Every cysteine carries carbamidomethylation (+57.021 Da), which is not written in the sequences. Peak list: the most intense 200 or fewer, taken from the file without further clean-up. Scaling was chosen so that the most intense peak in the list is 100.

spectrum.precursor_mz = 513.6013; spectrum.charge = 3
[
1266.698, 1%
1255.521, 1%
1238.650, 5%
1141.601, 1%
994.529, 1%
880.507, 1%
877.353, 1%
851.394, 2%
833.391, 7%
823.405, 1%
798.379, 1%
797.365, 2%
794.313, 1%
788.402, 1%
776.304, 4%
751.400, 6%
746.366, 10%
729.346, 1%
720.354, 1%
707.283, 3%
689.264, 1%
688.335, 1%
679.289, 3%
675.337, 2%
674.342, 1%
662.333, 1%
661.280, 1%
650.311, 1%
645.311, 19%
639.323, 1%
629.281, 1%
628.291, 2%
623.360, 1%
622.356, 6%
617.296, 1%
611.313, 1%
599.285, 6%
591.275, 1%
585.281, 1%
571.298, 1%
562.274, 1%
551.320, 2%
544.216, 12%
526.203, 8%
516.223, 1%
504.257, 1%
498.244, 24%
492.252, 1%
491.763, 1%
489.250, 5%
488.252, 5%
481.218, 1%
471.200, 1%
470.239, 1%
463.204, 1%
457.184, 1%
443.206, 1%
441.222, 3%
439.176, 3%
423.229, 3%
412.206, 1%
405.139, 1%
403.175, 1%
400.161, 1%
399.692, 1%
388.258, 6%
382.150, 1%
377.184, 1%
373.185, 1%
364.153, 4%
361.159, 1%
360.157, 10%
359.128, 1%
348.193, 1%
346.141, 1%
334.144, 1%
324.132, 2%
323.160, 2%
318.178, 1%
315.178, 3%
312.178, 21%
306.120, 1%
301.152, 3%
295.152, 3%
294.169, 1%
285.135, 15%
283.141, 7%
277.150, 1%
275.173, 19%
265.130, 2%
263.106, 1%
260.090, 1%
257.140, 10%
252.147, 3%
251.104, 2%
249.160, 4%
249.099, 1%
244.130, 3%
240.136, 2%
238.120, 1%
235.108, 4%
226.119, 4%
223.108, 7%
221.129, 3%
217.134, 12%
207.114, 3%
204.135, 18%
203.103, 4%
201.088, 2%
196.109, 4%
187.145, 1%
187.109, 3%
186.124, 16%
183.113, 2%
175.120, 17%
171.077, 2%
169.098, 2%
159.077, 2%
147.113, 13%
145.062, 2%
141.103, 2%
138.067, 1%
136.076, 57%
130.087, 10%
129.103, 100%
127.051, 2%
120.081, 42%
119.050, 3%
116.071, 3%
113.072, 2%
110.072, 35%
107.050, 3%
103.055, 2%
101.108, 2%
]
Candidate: DGKPFDKEAYIAGK, secure, 98%
Modified residues: none
Theoretical neutral mass: 1537.7777 Da
Matched intensity: 50%
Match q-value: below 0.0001
From protein: Phosphoglycerate kinase (pgk, A0AA87NM70)
Position in protein: 77-90
Precursor neutral mass: 1537.782 Da
Stretches of unproven order: D1-K3, D6-K7
Annotated peaks: 147.113 (y1+) | 204.135 (y2+) | 275.173 (y3+) | 388.258 (y4+) | 551.320 (y5+) | 622.356 (y6+) | 751.400 (y7+) | 994.529 (y9+) | 1141.601 (y10+) | 571.298 (y10++) | 1238.650 (y11+) | 301.152 (b3+) | 788.402 (b7+) | 129.103 (y1-H2O+) | 130.087 (y1-NH3+) | 186.124 (y2-H2O+) | 187.109 (y2-NH3+) | 611.313 (y11-NH3++) | 283.141 (b3-H2O+) | 688.335 (b13-NH3++) | 145.062 (a2+) | 346.141 (internal EAY-H2O) | 348.193 (internal AYI) | 360.157 (internal PFD) | 364.153 (internal EAY) | 488.252 (internal KPFD) | 617.296 (internal PFDKE) | 101.108 (imm K) | 120.081 (imm F) | 136.076 (imm Y) | 361.159 (internal PFD iso1) | 623.360 (y6+ iso1)
Looks chimeric with: HFDGSYSTFGEHR/3 at m/z 513.89, with 175.120 (y1+) | 285.135 (b2+) | 312.178 (y2+) | 400.161 (b3+) | 441.222 (y3+) | 457.184 (b4+) | 498.244 (y4+) | 544.216 (b5+) | 645.311 (y5+) | 707.283 (b6+) | 746.366 (y6+) | 794.313 (b7+) | 833.391 (y7+)

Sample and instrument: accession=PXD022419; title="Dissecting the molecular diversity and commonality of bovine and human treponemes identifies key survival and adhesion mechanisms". Sample conditions: material: cell pellet. Peptides were generated by digestion with trypsin. Instrument | Q Exactive.